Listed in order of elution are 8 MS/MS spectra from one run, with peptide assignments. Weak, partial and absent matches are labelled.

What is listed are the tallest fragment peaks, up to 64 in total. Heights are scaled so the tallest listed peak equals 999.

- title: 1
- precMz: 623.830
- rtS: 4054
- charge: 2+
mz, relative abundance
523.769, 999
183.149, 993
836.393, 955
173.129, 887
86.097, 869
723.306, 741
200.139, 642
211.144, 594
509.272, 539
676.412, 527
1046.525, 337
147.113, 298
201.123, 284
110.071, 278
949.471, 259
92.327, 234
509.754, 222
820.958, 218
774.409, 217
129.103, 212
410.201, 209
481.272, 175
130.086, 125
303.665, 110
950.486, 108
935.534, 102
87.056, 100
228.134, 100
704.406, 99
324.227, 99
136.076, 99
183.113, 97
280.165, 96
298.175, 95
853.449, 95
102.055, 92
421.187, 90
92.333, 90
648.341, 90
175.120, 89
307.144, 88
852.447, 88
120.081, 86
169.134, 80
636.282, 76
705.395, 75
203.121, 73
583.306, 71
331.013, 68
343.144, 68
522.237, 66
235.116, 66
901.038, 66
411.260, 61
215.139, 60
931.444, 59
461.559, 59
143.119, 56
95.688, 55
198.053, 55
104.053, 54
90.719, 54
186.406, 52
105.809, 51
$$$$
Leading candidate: SLPLLSNTNC(cam)K (confidence 0.99)
Matched intensity: 60%
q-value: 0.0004
Precursor neutral mass: 1245.645 Da
Termini: one end was not made by the enzyme
Annotation:
523.769: y9(2+)
183.149: int. LP-CO
836.393: y7
173.129: a2
86.097: Imm-L/I
723.306: y6
211.144: int. LP
1046.525: y9
147.113: y1
201.123: b2
949.471: y8
129.103: y1-H2O
130.086: y1-NH3
87.056: Imm-N
324.227: int. LPL
183.113: b2-H2O
280.165: b3-H2O
298.175: b3
421.187: y3
307.144: y2
636.282: y5
522.237: y4
411.260: b4

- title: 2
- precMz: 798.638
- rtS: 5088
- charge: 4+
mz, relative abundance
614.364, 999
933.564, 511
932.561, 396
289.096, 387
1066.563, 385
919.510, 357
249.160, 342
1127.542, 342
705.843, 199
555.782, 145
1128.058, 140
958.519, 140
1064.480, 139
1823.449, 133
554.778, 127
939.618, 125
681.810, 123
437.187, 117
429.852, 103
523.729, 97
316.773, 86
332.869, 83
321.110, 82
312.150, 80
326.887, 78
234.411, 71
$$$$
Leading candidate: LYC(cam)QTTGLGGSAVAGHSSDQIENMVPVKDR via the M+1 peak (confidence 0.55); anything else (confidence 0.45)
Precursor neutral mass: 3190.523 Da (M+1 peak)
Annotation:
614.364: y5
249.160: a2
1127.542: y22(2+)
958.519: y8
437.187: b3

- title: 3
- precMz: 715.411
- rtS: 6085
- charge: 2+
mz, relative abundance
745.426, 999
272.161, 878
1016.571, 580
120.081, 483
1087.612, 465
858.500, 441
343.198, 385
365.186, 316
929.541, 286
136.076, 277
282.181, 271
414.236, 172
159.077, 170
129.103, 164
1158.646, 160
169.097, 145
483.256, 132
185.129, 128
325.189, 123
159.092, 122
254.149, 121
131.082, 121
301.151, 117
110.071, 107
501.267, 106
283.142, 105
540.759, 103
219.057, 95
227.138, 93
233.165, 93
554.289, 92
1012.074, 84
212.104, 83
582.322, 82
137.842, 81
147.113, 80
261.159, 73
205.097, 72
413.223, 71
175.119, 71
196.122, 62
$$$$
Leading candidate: SALAASALPALVMSK (confidence 0.99)
Matched intensity: 75%
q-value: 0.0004
Precursor neutral mass: 1428.807 Da
Termini: one end was not made by the enzyme
Annotation:
745.426: y7
272.161: b3
1016.571: y10
1087.612: y11
858.500: y8
343.198: b4
365.186: y3
929.541: y9
282.181: int. ALP
414.236: b5
159.077: b2
129.103: y1-H2O
1158.646: y12
169.097: int. PA
483.256: b6-H2O
185.129: int. AL
325.189: b4-H2O
254.149: b3-H2O
131.082: a2
301.151: int. AASA
501.267: b6
554.289: b7-H2O
147.113: y1

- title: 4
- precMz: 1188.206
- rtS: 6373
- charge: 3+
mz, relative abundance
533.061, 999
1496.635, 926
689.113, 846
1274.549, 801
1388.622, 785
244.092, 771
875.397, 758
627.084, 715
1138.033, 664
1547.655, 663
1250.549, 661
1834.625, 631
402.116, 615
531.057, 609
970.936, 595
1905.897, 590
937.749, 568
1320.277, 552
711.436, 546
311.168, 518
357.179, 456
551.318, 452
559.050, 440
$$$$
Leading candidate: ENILVSMGAVGEGFHNYHHAFPYDYSASEYR via the M+2 peak (confidence 0.35); ENILVSMGAVGEGFHN(deam)YHHAFPYDYSASEYR via the M+1 peak (confidence 0.25); anything else (confidence 0.40)
Deamidation and a 13C precursor both add about 1 Da.
Precursor neutral mass: 3561.596 Da (M+2 peak)
Annotation, taking the likeliest candidate:
1496.635: y26(2+)
244.092: b2
875.397: y7
1250.549: y10
357.179: b3
551.318: b5-H2O

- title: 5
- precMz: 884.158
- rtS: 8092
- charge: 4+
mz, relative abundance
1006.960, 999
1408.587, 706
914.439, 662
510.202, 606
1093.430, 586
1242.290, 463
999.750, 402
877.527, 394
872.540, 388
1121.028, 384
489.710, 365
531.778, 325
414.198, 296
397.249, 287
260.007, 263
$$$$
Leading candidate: DALRDEYDDLSDLN(deam)AVQMESVREWEMQFK (confidence 0.30); DALRDEYDDLSDLNAVQMESVREWEMQFK via the M+1 peak (confidence 0.20); anything else (confidence 0.50)
Precursor neutral mass: 3532.603 Da
Annotation, taking the likeliest candidate:
1006.960: y16(2+)
1408.587: b12
1093.430: b9
1121.028: y18(2+)
489.710: b8(2+)
414.198: int. N(deam)AVQ

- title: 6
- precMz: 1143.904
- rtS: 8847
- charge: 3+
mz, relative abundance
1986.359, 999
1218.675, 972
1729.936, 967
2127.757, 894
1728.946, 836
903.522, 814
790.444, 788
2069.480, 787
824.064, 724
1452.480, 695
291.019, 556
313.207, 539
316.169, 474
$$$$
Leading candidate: EATALFYGPSMSSSGTLPEGQVDSLLSIISSQR via the M+1 peak (confidence 0.60); anything else (confidence 0.40)
Precursor neutral mass: 3428.690 Da (M+1 peak)
Annotation:
1218.675: y11
1729.936: y16 isotope
1728.946: y16
903.522: y8
790.444: y7

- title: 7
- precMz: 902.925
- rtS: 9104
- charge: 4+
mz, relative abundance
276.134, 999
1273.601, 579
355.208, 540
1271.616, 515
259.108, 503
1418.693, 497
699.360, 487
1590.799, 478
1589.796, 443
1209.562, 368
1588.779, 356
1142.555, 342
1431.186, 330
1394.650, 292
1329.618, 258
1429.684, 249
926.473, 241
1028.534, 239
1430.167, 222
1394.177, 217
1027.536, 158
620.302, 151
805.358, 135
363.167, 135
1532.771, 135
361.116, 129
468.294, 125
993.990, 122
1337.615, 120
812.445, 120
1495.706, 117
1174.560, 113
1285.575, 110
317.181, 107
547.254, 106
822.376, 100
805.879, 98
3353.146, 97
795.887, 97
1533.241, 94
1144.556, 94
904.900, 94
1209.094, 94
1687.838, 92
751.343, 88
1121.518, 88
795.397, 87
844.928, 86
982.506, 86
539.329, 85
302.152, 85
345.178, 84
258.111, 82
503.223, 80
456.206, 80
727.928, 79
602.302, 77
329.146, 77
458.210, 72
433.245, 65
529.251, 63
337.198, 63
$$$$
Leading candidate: FQSSAVMALQEAC(cam)EAYLVGLFEDTNLC(cam)AIHAK, carrying a sodium ion in place of a proton (+21.982 Da) at an undetermined site (confidence 0.90)
Precursor neutral mass: 3607.671 Da
Annotation:
276.134: b2
1273.601: y22(2+)
355.208: y3
1271.616: y11
259.108: b2-NH3
1418.693: y12
699.360: y6
1590.799: y14 2nd isotope
1589.796: y14 isotope
1588.779: y14
1142.555: y10
1429.684: y25(2+)
926.473: y8
1394.177: y24(2+)
1027.536: y9
620.302: b6
805.358: b8-NH3
363.167: b3
361.116: int. AC(cam)E
468.294: y4
1337.615: y23(2+)
812.445: y7
1285.575: b12
822.376: b8
1687.838: y15
751.343: b7
982.506: y17(2+)
539.329: y5
302.152: int. AVM
345.178: int. SSAV
503.223: b5-H2O
602.302: b6-H2O
433.245: int. YLVG
337.198: y3-H2O

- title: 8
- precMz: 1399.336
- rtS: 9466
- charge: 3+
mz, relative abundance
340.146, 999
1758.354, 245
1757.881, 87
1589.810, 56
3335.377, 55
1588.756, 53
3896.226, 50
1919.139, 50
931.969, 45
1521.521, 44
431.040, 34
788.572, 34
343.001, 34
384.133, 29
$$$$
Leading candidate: FLEC(cam)ESGENKPLLLLM(ox)NMQEILSC(cam)LYESQEEGFVK via the M+2 peak (confidence 0.30); FLEC(cam)ESGENKPLLLLMNM(ox)QEILSC(cam)LYESQEEGFVK via the M+2 peak (confidence 0.25); anything else (confidence 0.45)
The site of the modification is ambiguous.
Precursor neutral mass: 4194.986 Da (M+2 peak)
Annotation, taking the likeliest candidate:
1758.354: y30(2+)

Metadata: Material from Mus musculus was analysed. Recorded for this sample: strain: 4T1; tumor type: breast cancer; extract: membrane-enriched fraction. The protease used was trypsin. Spectra were acquired by HCD fragmentation; the instrument was Q Exactive.